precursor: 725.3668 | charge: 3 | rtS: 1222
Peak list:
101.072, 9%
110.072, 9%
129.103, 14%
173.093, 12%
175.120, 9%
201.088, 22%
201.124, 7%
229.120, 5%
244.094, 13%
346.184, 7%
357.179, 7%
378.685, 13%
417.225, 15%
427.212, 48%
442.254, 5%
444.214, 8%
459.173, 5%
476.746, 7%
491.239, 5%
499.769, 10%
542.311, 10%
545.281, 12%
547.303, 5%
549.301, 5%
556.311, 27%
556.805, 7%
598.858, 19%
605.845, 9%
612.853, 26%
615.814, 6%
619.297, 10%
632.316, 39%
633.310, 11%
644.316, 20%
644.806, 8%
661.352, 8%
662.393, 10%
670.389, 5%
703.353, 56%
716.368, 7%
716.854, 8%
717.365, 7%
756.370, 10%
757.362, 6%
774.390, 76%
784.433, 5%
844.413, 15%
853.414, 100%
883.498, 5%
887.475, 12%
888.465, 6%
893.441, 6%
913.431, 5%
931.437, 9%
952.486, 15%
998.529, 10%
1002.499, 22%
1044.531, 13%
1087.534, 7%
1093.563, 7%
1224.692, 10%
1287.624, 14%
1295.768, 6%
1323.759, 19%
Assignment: AEEEKTGVSLQDIAASQAGNR (prob. 99%)
Chemical formula: C88H148N28O36; Precursor error: +8.0 ppm; Intensity explained: 48%; Cleavages seen: 14 of 20; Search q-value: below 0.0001; Protein match: nitrate reductase (quinone) (DEACI_1355, A0A8S0WF62); Precursor neutral mass: 2173.079 Da; Residues the ladder does not order: A1-E2, K5-V8, G19-N20
Ions assigned:
- 101.072: imm(Q)
- 173.093: a2
- 175.120: y1
- 201.088: b2
- 201.124: internal-SL
- 229.120: internal-DI
- 244.094: internal-QD
- 346.184: y3
- 357.179: internal-LQD
- 378.685: y8-H2O++
- 417.225: y4
- 444.214: internal-SLQD
- 459.173: b4
- 545.281: y5
- 632.316: y6
- 644.316: b12++
- 703.353: y7
- 756.370: y8-H2O
- 757.362: y8-NH3
- 774.390: y8
- 844.413: b8
- 887.475: y9
- 913.431: b9-H2O
- 931.437: b9
- 1002.499: y10
- 1044.531: b10
- 1287.624: b12
Probable co-eluting peptide: AGLRKEEVDLLVPHQANMR (3+), giving y4 491.239, b7 784.433, y7 853.414, y8 952.486, b9 998.529

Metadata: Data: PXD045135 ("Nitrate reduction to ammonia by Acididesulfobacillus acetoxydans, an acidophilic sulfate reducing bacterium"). The specimen is from Acididesulfobacillus acetoxydans. Recorded for this sample: strain: DSM 29876; material: cells; medium: anoxic basal medium with glycerol and yeast extract; time: mid-exponential phase; treatment: nitrate as electron acceptor (20 mM nitrate). enzyme=trypsin. The spectra come from Orbitrap Exploris 480, and fragmentation was by HCD.